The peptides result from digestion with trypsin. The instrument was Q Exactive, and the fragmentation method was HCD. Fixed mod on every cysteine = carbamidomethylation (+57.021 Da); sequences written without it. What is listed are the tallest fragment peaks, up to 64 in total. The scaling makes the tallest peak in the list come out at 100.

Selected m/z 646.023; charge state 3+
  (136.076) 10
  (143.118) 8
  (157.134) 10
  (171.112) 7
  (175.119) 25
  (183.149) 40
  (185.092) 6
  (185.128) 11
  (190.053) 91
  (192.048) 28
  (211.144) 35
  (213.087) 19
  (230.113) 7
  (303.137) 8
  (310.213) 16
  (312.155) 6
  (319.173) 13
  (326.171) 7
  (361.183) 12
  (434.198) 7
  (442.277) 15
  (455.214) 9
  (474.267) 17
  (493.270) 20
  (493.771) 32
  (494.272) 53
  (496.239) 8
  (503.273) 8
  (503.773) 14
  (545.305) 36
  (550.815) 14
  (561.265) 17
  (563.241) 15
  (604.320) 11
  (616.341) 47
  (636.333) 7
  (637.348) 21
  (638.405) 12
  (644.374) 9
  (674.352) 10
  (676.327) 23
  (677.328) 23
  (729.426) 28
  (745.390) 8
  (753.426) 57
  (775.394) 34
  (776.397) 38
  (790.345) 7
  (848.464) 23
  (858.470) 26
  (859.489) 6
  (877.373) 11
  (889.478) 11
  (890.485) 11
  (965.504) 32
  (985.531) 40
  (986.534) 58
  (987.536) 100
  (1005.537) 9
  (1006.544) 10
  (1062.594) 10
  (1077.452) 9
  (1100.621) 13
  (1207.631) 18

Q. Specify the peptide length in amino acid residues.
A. The peptide has 18 residues.

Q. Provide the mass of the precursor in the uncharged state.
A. First m/z − 1.00728, then × 3: 1935.047 Da.

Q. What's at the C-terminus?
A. Arginine, R.

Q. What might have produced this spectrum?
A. RITAPVDPDLELAAIADR
How sure: 0.99
Next best: none

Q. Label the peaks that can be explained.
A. {"b7": 753.426, "y6": 616.341, "y5": 545.305, "b9": 965.504, "y7": 729.426, "y8": 858.470, "y1": 175.119, "b11": 1207.631, "y4": 474.267, "b4": 442.277, "b6": 638.405, "y3": 361.183, "y17(2+)": 890.485, "b11(2+)": 604.320, "int. PDLE": 455.214, "int. PDL": 326.171, "int. PVD": 312.155}

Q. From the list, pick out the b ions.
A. b4, b6, b7, b9 and b11.

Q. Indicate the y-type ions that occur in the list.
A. y1, y3, y4, y5, y6, y7, y8 and y17.